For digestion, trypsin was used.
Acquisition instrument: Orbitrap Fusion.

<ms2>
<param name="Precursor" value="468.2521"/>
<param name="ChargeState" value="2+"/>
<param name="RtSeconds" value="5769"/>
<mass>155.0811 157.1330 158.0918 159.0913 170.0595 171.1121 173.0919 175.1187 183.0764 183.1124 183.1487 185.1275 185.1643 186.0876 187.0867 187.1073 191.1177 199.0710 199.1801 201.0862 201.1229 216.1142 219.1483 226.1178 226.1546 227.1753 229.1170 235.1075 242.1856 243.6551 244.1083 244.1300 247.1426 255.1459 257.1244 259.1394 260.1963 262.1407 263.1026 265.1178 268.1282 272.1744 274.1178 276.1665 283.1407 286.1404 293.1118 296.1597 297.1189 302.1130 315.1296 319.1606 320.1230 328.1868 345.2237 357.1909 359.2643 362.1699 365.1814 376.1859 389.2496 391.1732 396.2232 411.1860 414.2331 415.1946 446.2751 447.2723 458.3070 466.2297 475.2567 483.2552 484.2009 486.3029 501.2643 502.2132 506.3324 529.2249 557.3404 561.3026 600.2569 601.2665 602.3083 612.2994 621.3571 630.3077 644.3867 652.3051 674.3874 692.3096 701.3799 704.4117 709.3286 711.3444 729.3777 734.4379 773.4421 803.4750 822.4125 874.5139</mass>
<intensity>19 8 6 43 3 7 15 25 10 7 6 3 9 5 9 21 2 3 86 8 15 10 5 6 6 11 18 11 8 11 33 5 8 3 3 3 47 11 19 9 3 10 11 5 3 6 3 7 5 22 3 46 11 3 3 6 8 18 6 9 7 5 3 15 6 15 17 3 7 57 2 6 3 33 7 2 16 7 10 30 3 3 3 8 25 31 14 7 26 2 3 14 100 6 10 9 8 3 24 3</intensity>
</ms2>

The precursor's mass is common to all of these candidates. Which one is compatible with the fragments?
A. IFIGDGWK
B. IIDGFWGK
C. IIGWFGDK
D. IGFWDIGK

Answer: C (IIGWFGDK). The b and y ions that match come to 1 for A, 3 for B, 7 for C and 2 for D.

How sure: near certain
Matched peaks: immonium W (159.0913), a(2) (199.1801), b(2) (227.1753), y(2)-H2O (244.1300), y(2) (262.1407), y(3) (319.1606), int FGD (320.1230), int IGW (357.1909), int GWF (391.1732), y(4) (466.2297), y(5) (652.3051), y(6)-NH3 (692.3096), y(6) (709.3286), y(7) (822.4125)
Probable second peptide in the scan: EALDFVLK, 2+, precursor 467.77. Ions: b(2) (201.0862), y(2) (260.1963), y(3) (359.2643), y(4) (506.3324), y(5) (621.3571), y(6) (734.4379)